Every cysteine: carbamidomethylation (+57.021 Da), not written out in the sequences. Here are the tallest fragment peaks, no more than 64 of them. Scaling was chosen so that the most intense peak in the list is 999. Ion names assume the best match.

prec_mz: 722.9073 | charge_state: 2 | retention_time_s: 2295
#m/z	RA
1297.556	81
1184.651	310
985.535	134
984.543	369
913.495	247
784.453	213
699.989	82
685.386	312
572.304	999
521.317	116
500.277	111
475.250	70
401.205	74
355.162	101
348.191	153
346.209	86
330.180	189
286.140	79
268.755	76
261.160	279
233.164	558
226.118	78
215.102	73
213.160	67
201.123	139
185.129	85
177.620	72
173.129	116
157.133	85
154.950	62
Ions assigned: 346.21 (y3); 475.25 (y4); 572.30 (y5); 685.39 (y6); 784.45 (y7); 913.50 (y8); 984.54 (y9); 1184.65 (y11); 261.16 (b2); 348.19 (b3); 201.12 (y2-NH3); 330.18 (b3-H2O); 233.16 (a2); 157.13 (int(LA-CO)); 185.13 (int(LA)); 213.16 (int(VI)); 355.16 (int(PEQ)); 401.21 (int(SLAE))
Candidate: FISLAEVIPEQAK
Assignment confidence: high, 99%
Mods: none
Molecular formula: C67H109N15O20
Calculated mass: 1443.7973 Da
Mass error: +1.9 ppm
Bonds covered: 9 of 12
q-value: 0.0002
Residues the ladder does not order: F1-I2, Q11-K13

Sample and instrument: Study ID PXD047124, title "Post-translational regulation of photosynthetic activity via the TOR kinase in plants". organism=Nicotiana benthamiana. Agroinfiltrated leaves; biotin-labelled proteins enriched on streptavidin beads, or GFP-fusions immunoprecipitated with anti-GFP nanobody beads; on-bead or S-trap trypsin digestion; C18 nanoLC, Q Exactive Plus positive mode, top-10 DDA. Conditions of this sample: material: leaf; treatment: biotin labelling; extract: streptavidin enrichment of biotinylated proteins. Digestion protease: trypsin. The spectra were recorded with HCD fragmentation.